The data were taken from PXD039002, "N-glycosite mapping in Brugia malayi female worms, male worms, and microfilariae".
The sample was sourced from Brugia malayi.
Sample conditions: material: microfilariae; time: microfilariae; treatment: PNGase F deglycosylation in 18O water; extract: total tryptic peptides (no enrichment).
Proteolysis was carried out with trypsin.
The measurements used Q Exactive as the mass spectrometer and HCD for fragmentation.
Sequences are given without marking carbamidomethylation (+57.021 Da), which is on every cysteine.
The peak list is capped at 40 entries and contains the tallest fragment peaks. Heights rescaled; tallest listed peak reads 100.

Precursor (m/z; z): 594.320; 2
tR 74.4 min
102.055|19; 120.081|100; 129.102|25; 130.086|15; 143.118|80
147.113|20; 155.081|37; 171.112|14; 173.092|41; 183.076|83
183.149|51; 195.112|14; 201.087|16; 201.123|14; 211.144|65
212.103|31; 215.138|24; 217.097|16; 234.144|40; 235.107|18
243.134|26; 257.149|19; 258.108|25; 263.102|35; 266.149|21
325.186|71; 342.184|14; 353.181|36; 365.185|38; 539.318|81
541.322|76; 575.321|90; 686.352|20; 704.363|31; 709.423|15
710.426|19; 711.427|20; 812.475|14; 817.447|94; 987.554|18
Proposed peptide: EAGILEPLMSK (very strong, 99%)
Elemental formula: C52H90N12O17S
Explained intensity: 42%
Taxon: Brugia malayi
Precursor neutral mass: 1186.625 Da
Order not fixed by the main ion series: E1-A2, P7-L8
Annotated peaks: a1 (102.055), y1-18 (129.102), y1-17 (130.086), y1 (147.113), a2 (173.092), b2-18 (183.076), b2 (201.087), y2 (234.144), b3 (258.108), int PLM (342.184), b4-18 (353.181), y3 (365.185), y5 (575.321), y6-18 (686.352), y6 (704.363), y7 (817.447), y9 (987.554)